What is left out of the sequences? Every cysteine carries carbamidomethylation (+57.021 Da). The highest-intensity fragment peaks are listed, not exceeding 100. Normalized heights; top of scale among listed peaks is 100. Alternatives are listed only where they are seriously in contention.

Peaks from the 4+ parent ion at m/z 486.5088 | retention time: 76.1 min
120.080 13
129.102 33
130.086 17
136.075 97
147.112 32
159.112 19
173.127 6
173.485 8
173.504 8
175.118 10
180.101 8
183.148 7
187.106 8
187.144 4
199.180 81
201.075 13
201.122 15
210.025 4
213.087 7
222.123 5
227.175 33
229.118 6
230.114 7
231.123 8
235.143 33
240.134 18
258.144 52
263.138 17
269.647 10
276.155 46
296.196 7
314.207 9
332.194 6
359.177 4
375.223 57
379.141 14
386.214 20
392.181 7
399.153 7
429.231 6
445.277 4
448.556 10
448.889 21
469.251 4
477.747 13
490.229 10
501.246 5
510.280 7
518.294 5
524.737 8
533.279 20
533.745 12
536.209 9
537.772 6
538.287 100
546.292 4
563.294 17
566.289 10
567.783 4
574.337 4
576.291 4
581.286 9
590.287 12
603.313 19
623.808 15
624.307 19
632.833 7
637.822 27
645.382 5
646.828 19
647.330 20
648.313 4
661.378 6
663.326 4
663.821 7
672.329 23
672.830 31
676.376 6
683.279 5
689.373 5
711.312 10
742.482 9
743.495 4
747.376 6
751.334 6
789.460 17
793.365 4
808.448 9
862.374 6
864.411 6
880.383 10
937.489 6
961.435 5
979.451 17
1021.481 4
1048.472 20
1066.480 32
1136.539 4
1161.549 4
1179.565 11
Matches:
1. ILSVEKHPDADSLYVEK 99%
Matched intensity: 56%
Bonds covered: 10 of 16
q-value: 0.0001
Species: Mus musculus
Measured neutral mass: 1942.006 Da
Ion assignments: 147.112 -> y1, 276.155 -> y2, 375.223 -> y3, 538.287 -> y4, 269.647 -> y4^2, 1136.539 -> y10, 227.175 -> b2, 314.207 -> b3, 510.280 -> b9^2, 603.313 -> b11^2, 646.828 -> b12^2, 469.251 -> b13^3, 129.102 -> y1-H2O, 130.086 -> y1-NH3, 258.144 -> y2-H2O, 1021.481 -> y9-H2O, 296.196 -> b3-H2O, 789.460 -> b7-H2O, 637.822 -> b12-H2O^2, 199.180 -> a2, 159.112 -> internal-SV-CO, 173.127 -> internal-LS-CO, 187.106 -> internal-SV, 201.122 -> internal-LS, 213.087 -> internal-PD, 229.118 -> internal-VE, 235.143 -> internal-YV-CO, 263.138 -> internal-YV, 392.181 -> internal-YVE, 399.153 -> internal-PDAD, 429.231 -> internal-LSVE, 136.075 -> imm. Y, 647.330 -> b12^2 isotope

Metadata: Organism of origin: Mus musculus. Digestion was done with trypsin. Fragmentation by HCD; spectra measured on Orbitrap Fusion Lumos.